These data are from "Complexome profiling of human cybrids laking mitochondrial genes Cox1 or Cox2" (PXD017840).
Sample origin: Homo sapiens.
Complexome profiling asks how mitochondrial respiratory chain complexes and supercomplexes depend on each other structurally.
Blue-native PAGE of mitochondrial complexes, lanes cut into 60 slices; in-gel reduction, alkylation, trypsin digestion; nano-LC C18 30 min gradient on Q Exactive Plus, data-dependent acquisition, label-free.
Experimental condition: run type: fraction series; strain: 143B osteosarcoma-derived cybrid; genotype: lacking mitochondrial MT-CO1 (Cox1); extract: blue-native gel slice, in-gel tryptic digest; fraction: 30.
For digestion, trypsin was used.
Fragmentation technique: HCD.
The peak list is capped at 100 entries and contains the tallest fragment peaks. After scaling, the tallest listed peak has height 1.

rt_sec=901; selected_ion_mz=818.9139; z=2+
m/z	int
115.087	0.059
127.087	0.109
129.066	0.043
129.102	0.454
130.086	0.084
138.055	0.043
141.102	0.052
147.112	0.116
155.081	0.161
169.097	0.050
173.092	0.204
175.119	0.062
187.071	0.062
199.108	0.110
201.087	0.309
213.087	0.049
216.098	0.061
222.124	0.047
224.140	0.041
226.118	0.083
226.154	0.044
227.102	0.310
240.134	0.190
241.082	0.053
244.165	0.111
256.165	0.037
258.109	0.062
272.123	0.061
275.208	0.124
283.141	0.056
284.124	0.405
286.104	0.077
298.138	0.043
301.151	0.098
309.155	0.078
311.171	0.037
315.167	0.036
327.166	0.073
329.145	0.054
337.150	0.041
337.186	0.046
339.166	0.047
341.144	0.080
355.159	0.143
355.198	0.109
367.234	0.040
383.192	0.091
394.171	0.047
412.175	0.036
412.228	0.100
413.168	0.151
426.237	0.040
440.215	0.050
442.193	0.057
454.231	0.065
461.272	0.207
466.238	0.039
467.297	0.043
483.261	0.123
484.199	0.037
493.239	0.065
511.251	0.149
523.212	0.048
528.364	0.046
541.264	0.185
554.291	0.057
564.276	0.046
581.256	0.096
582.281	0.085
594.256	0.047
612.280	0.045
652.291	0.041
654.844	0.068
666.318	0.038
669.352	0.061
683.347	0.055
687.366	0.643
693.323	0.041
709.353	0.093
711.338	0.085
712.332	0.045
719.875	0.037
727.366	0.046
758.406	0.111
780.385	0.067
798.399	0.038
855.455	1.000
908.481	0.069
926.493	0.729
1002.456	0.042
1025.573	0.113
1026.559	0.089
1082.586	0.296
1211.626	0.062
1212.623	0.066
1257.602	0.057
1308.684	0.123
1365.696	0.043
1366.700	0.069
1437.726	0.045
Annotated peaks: 127.087 -> GP-CO internal, 129.066 -> AG internal, 129.102 -> y1-H2O, 130.086 -> y1-NH3, 141.102 -> AP-CO internal, 147.112 -> y1, 155.081 -> GP internal, 169.097 -> AP internal, 173.092 -> a2, 187.071 -> EG internal, 199.108 -> PE-CO internal, 201.087 -> b2, 226.118 -> AGP internal, 227.102 -> PE internal, 240.134 -> APA internal, 258.109 -> EAG internal, 272.123 -> b3, 275.208 -> y2, 284.124 -> GPE internal, 298.138 -> APE internal, 301.151 -> a4, 315.167 -> GEK internal, 329.145 -> b4, 337.186 -> APAP internal, 341.144 -> GPEG internal, 355.159 -> EAGP internal, 383.192 -> PEGV internal, 413.168 -> PEGE internal, 454.231 -> PEGVA internal, 461.272 -> y4, 541.264 -> PEGEK internal, 581.256 -> PAPEGE internal, 594.256 -> b7-H2O, 654.844 -> y13^2, 669.352 -> y6-H2O, 683.347 -> y14^2, 687.366 -> y6, 693.323 -> b8-H2O, 711.338 -> b8, 758.406 -> y7, 855.455 -> y8, 908.481 -> y9-H2O, 926.493 -> y9, 1025.573 -> y10, 1082.586 -> y11, 1211.626 -> y12, 1212.623 -> y12 M+1, 1308.684 -> y13, 1365.696 -> y14, 1366.700 -> y14 M+1
Candidate: AEAGPEGVAPAPEGEKK (0.99)
Modified residues: none
Elemental formula: C70H113N19O26
Calculated mass: 1635.8104 Da
Precursor mass error: +1.7 ppm
Matched intensity: 73%
Cleavages seen: 13 of 16
From protein: Hypoxia up-regulated protein 1 (HYOU1, Q9Y4L1)
Residues: 670-686
Measured neutral mass: 1635.813 Da
Order taken from the database: A1-E2, P12-E13, G14-E15